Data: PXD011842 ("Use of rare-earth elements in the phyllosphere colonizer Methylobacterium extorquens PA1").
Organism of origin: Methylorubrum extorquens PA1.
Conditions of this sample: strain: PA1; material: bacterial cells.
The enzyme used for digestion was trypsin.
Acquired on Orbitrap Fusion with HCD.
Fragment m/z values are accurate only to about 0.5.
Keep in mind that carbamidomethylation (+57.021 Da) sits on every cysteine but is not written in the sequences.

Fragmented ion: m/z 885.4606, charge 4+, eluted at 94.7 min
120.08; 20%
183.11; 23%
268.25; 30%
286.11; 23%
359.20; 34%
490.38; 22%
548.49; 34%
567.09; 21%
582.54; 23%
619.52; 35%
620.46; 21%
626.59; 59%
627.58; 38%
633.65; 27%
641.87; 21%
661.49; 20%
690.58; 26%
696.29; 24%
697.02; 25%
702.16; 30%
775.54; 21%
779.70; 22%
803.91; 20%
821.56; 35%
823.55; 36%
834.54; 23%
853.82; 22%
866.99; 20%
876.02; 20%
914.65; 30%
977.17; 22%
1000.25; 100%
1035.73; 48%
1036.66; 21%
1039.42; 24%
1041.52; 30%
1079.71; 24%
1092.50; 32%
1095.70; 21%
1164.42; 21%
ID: YNFPYPIGSVQKPNVGIVNSIPIGYMAAGNTTR - 60%
Peak annotations: 626.59 (y12^2); 1035.73 (b19-H2O^2); 619.52 (y6); 821.56 (y8); 548.49 (y5); 1041.52 (y10); 690.58 (y7); 834.54 (y24^3); 120.08 (Imm-F)